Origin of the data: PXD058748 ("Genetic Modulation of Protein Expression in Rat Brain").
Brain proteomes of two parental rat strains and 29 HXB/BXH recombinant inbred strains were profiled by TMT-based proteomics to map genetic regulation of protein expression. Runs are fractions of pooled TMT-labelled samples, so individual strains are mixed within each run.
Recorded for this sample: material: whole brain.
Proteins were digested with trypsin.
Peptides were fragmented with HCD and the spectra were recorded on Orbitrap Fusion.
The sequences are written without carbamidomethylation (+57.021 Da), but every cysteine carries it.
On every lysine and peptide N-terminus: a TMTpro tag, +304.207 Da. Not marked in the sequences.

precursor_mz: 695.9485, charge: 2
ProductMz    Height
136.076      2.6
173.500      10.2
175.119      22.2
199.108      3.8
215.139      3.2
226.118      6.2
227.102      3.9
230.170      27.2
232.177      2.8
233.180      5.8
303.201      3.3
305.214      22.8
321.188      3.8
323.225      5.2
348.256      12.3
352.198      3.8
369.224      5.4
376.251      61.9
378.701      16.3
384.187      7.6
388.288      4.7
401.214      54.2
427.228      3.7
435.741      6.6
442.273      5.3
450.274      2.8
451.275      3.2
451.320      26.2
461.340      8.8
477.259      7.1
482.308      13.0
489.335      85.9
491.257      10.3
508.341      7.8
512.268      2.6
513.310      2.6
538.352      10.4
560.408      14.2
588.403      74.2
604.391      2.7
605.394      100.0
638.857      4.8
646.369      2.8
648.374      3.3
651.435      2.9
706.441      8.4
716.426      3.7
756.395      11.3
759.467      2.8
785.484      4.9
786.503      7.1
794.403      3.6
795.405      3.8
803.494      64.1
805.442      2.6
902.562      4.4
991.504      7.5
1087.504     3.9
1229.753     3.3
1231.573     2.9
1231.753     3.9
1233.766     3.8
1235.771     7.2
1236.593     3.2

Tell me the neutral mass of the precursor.
Take the m/z, subtract 1.00728, multiply what remains by 2, and you get 1389.882 Da.

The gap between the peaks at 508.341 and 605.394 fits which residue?
A residue mass of 97.053, that of proline (P), matches the observed gap of 97.053.

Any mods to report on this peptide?
No, none to report.

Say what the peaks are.
y1 +K at 451.320; y2 +G at 508.341; y3 +P at 605.394; y4 +T at 706.441; y5 +P at 803.494; y6 +V at 902.562; b1 +A at 376.251; b2 +L at 489.335; b3 +V at 588.403; b5 +PT at 786.503; y5-H2O at 785.484; a1 at 348.256; a2 at 461.340; a3 at 560.408; internal PT at 199.108; intact tag at 305.214

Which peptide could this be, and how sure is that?
ALVPTPGK
Confidence: 99%

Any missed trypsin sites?
Missed sites: 0.

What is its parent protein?
Nucleolin (Ncl, P13383), residues 117 to 124.